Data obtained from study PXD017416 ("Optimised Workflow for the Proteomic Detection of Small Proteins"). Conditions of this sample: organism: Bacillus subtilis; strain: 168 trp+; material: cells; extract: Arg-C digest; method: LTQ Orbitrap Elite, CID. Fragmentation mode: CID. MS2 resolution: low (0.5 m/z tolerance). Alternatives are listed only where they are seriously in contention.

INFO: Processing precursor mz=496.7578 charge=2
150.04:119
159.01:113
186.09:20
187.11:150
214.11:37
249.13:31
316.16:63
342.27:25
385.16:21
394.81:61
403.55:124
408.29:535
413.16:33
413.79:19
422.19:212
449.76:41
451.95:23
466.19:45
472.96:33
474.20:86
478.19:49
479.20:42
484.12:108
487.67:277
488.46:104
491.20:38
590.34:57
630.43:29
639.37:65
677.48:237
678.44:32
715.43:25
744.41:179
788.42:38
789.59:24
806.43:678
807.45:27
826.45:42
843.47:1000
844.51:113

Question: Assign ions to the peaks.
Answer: [(150.04, "y1 +M"), (249.13, "y2 +V"), (491.20, "y4 +KN"), (590.34, "y5 +V"), (677.48, "y6 +S"), (806.43, "y7 +E"), (187.11, "b2 +SV"), (316.16, "b3 +E"), (630.43, "b6 +SVK"), (744.41, "b7 +N"), (843.47, "b8 +V"), (422.19, "b8++"), (474.20, "y4-NH3"), (788.42, "y7-H2O"), (385.16, "b4-H2O"), (484.12, "b5-H2O"), (826.45, "b8-NH3"), (159.01, "a2"), (487.67, "p-H2O++"), (678.44, "y6 13C"), (789.59, "y7-H2O 13C"), (807.45, "y7 13C"), (844.51, "b8 13C")]

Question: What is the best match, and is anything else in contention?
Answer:
1. SVESVKNVM, 99%